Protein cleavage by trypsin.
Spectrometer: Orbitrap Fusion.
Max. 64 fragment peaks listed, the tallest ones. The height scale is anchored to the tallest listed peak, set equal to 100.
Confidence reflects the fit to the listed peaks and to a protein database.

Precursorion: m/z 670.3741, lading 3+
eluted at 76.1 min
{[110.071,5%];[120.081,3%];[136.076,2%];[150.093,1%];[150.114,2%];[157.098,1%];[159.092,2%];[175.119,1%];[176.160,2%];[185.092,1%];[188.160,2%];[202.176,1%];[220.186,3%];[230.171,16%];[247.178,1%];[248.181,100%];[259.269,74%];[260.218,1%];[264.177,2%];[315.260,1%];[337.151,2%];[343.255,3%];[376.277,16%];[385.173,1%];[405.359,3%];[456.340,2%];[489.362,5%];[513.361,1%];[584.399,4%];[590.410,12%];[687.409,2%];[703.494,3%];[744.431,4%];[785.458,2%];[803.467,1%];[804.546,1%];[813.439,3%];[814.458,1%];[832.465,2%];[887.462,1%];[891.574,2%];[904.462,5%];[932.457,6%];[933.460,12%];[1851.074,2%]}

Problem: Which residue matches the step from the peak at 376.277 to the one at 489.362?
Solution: The gap is 113.085, which matches leucine or isoleucine (L/I), residue mass 113.084.

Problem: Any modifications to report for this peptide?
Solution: Yes. To report: a TMT 6/10/11-plex tag on the N-terminus and a TMT 6/10/11-plex tag on K16.

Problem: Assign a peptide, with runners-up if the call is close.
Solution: (tmt)-LLGACGSCPSSTITLK(tmt), very high, 99%

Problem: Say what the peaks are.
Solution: 230.17 (whole tag); 315.26 (a1); 343.26 (b1); 376.28 (y1); 456.34 (b2); 489.36 (y2); 513.36 (b3); 584.40 (b4); 590.41 (y3); 687.41 (b5); 703.49 (y4); 744.43 (b6); 804.55 (y5); 891.57 (y6)